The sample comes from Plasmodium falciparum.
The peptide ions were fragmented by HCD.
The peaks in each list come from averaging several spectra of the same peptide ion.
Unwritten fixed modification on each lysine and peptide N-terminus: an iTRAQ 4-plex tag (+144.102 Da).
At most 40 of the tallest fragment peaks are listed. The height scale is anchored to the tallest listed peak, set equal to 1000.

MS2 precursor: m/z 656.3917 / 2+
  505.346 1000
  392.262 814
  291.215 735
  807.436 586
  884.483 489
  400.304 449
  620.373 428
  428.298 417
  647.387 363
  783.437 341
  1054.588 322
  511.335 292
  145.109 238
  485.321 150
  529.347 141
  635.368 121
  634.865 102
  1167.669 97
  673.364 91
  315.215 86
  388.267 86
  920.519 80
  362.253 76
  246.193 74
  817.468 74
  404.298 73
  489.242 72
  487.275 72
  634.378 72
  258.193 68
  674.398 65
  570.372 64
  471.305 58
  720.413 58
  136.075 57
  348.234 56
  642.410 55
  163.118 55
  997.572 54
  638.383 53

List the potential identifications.
#1 IGLTYDITK	0.99

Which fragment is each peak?
136.075	Imm-Y
145.109	tag ion
258.193	b(1)
291.215	y(1)
315.215	b(2)
392.262	y(2)
400.304	a(3)
428.298	b(3)
505.346	y(3)
511.335	b(4)-H2O
529.347	b(4)
620.373	y(4)
647.387	prec-H2O^2
674.398	b(5)-H2O
783.437	y(5)
807.436	b(6)
884.483	y(6)
920.519	b(7)
997.572	y(7)
1054.588	y(8)

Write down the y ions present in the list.
y1, y2, y3, y4, y5, y6, y7 and y8.